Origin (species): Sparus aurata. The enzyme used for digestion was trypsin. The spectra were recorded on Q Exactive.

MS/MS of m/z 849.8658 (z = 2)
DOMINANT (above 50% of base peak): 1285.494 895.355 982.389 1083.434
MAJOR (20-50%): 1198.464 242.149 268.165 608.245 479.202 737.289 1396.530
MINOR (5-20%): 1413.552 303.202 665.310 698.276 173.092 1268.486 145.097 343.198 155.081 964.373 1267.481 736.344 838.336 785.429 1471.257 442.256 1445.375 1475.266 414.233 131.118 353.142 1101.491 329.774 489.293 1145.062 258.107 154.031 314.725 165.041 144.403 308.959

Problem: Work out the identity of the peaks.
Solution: 479.202 (y4), 608.245 (y5), 737.289 (y6), 838.336 (y7), 895.355 (y8), 982.389 (y9), 1083.434 (y10), 1198.464 (y11), 1285.494 (y12), 1413.552 (y13), 173.092 (b2), 414.233 (b4), 964.373 (y9-H2O), 1267.481 (y12-H2O), 1396.530 (y13-NH3), 698.276 (y13-H2O 2+), 155.081 (b2-H2O), 268.165 (b3-H2O), 145.097 (a2), 242.149 (internal LQ), 343.198 (internal TLQ), 1268.486 (y12-H2O isotope)

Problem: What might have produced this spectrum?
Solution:
#1 ATLQSDTSGTEESC[Carbamidomethyl]GR	0.99

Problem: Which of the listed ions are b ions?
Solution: b2 and b4.